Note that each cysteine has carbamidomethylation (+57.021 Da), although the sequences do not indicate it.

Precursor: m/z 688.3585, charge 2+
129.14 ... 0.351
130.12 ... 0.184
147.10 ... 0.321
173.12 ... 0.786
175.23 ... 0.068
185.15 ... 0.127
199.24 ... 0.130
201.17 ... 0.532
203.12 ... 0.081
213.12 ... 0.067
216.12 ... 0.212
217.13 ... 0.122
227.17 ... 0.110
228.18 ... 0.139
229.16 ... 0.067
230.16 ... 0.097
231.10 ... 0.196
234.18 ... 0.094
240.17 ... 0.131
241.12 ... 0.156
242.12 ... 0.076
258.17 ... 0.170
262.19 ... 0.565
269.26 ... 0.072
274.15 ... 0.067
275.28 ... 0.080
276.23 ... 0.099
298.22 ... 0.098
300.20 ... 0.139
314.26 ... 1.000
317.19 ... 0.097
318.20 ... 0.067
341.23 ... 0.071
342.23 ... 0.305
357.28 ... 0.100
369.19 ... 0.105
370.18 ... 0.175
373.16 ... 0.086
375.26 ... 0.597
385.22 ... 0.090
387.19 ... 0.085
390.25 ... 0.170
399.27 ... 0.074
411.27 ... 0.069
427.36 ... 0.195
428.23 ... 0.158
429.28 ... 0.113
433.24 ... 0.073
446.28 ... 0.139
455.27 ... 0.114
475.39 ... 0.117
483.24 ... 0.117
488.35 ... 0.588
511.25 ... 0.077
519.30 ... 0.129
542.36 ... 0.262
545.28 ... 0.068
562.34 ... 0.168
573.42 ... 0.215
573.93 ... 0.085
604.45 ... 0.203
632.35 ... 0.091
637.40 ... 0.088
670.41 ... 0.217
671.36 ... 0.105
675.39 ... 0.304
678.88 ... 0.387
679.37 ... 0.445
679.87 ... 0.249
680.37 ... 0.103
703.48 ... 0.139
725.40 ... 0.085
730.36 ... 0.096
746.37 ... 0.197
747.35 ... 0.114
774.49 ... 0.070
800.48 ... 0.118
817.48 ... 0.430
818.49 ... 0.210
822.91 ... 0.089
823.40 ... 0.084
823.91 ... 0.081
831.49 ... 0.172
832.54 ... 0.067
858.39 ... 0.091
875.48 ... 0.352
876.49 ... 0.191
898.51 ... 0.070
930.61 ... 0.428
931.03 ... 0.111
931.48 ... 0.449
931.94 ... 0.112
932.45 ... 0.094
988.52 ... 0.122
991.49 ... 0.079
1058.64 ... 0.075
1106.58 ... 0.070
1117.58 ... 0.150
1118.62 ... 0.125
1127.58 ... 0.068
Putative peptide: DDSQLNVESLKK
Probability: 99%
Mods: none | Mass error: +2.5 ppm | Bonds covered: 10 of 11 | From protein: pyruvate, phosphate dikinase (Nmar_0951, A9A2D6) | Protein positions: 169-180 | Neutral mass: 1374.702 Da
Identified fragments: 129.14 y1-H2O, 147.10 y1, 203.12 a2, 213.12 b2-H2O, 231.10 b2, 258.17 y2-NH3, 275.28 y2, 300.20 b3-H2O, 446.28 b4, 475.39 y4, 573.42 y10(2+), 604.45 y5, 679.37 precursor-H2O(2+), 703.48 y6, 800.48 y7-NH3, 817.48 y7, 818.49 y7+i, 930.61 y8, 988.52 b9, 1058.64 y9, 1127.58 y10-H2O

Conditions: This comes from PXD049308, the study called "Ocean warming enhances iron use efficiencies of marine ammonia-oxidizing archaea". Sample species: Nitrosopumilus maritimus SCM1. Conditions of this sample: strain: SCM1; material: whole cells; medium: trace metal clean medium with 1 mM ammonia. The enzyme used for digestion was trypsin. Spectra were acquired on Orbitrap Fusion. Fragment tolerance: 0.5 m/z.